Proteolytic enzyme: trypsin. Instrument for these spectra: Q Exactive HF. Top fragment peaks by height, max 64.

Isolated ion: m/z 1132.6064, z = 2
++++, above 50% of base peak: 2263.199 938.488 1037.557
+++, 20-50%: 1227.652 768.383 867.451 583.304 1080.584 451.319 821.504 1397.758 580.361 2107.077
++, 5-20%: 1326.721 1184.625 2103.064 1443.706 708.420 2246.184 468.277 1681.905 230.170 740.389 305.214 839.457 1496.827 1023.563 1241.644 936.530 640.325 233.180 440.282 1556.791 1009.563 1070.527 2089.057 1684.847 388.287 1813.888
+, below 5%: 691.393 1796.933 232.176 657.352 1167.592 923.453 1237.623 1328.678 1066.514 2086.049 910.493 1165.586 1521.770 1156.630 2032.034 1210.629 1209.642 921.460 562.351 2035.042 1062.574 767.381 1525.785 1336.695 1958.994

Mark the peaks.
  451.319 y1+
  580.361 y2+
  708.420 y3+
  821.504 y4+
  936.530 y5+
  1023.563 y6+
  1080.584 y7+
  1227.652 y8+
  1326.721 y9+
  1397.758 y10+
  1496.827 y11+
  1681.905 y13+
  1796.933 y14+
  468.277 b1+
  583.304 b2+
  640.325 b3+
  768.383 b4+
  867.451 b5+
  938.488 b6+
  1037.557 b7+
  1184.625 b8+
  1241.644 b9+
  1328.678 b10+
  1443.706 b11+
  1556.791 b12+
  1684.847 b13+
  1813.888 b14+
  562.351 y2-H2O+
  691.393 y3-NH3+
  1062.574 y7-H2O+
  1209.642 y8-H2O+
  1210.629 y8-NH3+
  921.460 b6-NH3+
  1167.592 b8-NH3+
  440.282 a1+
  740.389 a4+
  839.457 a5+
  910.493 a6+
  1009.563 a7+
  1156.630 a8+
  305.214 tag ion

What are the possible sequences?
(tmtpro)-YDGQVAVFGSDLQEK(tmtpro)
Match confidence: 99%
Could also be: -

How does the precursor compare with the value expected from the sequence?
The m/z calculates to 1132.6064, so the error is 0.0 ppm.